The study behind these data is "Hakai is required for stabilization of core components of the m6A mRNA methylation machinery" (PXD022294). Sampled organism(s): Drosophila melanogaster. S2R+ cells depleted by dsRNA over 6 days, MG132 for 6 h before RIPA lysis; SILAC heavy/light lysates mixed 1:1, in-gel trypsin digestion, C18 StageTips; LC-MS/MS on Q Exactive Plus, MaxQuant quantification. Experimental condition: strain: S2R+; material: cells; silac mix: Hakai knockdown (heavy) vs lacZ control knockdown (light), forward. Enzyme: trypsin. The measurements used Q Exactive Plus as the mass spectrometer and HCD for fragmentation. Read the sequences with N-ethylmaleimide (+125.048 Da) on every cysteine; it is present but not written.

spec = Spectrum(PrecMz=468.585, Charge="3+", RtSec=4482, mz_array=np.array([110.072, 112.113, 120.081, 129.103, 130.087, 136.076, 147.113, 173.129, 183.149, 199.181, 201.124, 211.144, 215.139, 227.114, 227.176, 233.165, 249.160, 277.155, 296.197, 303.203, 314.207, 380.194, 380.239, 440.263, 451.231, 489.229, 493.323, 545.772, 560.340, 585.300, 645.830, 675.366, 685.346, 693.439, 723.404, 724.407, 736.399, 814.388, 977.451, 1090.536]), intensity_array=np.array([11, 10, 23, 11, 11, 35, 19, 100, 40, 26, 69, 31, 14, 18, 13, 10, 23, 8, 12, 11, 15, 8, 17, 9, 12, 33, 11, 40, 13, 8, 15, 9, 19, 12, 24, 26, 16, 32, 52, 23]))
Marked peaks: y1 at 147.113, y3 at 303.203, y4 at 440.263, y6 at 685.346, y7 at 814.388, y8 at 977.451, y8++ at 489.229, y9 at 1090.536, y9++ at 545.772, y11++ at 645.830, b2 at 201.124, b3 at 314.207, y1-H2O at 129.103, y1-NH3 at 130.087, b3-H2O at 296.197, a2 at 173.129, IL-CO internal at 199.181, IL internal at 227.176, LY-CO internal at 249.160, LY internal at 277.155, H immonium at 110.072, Y immonium at 136.076
Sequence: ISILYENMHGVK
Assignment confidence: near certain
Mods: none; Chemical formula: C63H102N16O18S; Share of listed intensity explained: 66%; Bond coverage: 9 of 11; Protein: Dynein light intermediate chain (Dlic, Q9VZ20); Protein's organism: Drosophila melanogaster; Order not shown by the fragments: N7-M8, G10-V11